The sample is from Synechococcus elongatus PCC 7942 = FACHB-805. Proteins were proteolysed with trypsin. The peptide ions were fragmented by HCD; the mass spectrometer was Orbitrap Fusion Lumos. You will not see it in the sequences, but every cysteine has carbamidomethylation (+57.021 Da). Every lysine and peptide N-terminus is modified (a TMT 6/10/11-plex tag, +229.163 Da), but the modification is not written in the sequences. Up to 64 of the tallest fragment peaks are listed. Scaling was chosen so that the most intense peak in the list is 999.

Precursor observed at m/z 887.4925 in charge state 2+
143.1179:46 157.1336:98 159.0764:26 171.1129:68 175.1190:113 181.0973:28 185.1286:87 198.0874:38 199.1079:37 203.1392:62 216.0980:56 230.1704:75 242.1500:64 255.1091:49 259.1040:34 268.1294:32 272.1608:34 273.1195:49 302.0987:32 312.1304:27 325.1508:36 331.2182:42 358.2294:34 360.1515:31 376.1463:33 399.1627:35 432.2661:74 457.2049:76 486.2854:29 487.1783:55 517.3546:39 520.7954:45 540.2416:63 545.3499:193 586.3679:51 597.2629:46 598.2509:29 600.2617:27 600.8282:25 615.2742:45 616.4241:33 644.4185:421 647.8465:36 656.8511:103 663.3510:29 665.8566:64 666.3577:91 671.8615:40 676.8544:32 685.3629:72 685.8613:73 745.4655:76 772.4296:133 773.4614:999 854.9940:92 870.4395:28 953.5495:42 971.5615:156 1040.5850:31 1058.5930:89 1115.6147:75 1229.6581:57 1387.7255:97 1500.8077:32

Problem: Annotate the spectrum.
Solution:
y2	203.14
b1	331.22
b2	432.27
b3	545.35
b4	644.42
b5	773.46
b7	971.56
b8	1058.59
b9	1115.61
b10	1229.66
b12	1387.73
b13	1500.81
y2-H2O	185.13
b7-H2O	953.55
b8-H2O	1040.59
a3	517.35
a4	616.42
a5	745.47
internal GI-CO	143.12
internal TG	159.08
internal GI	171.11
internal PT-H2O	181.10
internal NT-H2O	198.09
internal PT	199.11
internal NT	216.10
internal GIA	242.15
internal GNT-H2O	255.11
internal SGN	259.10
internal TGI	272.16
internal GNT	273.12
internal TSGN	360.15
internal PTSGN	457.20
tag ion	230.17

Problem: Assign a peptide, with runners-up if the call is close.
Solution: {"TTLVEPTSGNTGIALA": "99%"}

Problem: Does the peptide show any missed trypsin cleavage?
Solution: Zero.